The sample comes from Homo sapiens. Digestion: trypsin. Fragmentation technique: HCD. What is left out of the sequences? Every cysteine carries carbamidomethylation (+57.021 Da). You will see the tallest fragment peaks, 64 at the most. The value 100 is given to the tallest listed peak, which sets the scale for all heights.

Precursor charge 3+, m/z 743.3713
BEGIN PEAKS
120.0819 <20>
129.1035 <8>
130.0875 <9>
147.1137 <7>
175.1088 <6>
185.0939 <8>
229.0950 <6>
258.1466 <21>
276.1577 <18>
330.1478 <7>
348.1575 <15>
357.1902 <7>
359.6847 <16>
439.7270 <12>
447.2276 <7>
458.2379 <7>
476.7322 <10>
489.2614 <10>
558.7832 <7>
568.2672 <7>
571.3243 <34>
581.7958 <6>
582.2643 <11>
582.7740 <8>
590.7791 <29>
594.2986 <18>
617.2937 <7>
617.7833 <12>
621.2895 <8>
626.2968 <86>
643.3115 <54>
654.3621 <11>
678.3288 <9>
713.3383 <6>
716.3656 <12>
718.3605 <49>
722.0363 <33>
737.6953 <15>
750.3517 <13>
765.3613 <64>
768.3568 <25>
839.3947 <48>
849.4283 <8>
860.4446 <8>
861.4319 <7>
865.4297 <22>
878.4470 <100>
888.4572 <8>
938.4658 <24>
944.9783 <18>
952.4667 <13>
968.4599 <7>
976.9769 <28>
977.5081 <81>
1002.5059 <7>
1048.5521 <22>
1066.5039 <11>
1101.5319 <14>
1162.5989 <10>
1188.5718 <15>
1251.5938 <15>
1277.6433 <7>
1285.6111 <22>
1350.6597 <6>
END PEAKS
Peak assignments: 878.45 = y7; 626.30 = b11^2; 977.51 = y8; 765.36 = y6; 718.36 = b6; 571.32 = b5; 722.04 = precursor-CH4SO^3; 590.78 = b10^2; 976.98 = b17^2; 865.43 = b7; 1048.55 = y9; 258.15 = y2-H2O; 120.08 = imm(F); 276.16 = y2; 359.68 = b6^2; 737.70 = precursor-NH3^3; 1251.59 = b11; 952.47 = b8; 617.78 = b11-NH3^2; 439.73 = y7^2; 1066.50 = b9; 654.36 = b6-CH4SO; 582.26 = b10-NH3^2; 1162.60 = y10; 476.73 = b8^2; 489.26 = y8^2; 678.33 = y5; 130.09 = y1-NH3; 129.10 = y1-H2O; 617.29 = b11-H2O^2; 458.24 = b4; 1002.51 = b9-CH4SO; 357.19 = b3; 968.46 = b17-NH3^2; 147.11 = y1; 1350.66 = b12; 229.10 = int NN
Best candidate: RAETLM(ox)FSNNAVISMRDEK (0.99)
Modified residues: oxidation on M6; Molecular formula: C92H154N28O32S2; Precursor error: +8.8 ppm; Backbone bonds with an ion: 14 of 18; Protein: G protein-activated inward rectifier potassium channel 4 (KCNJ5, P48544); Position in protein: 196-214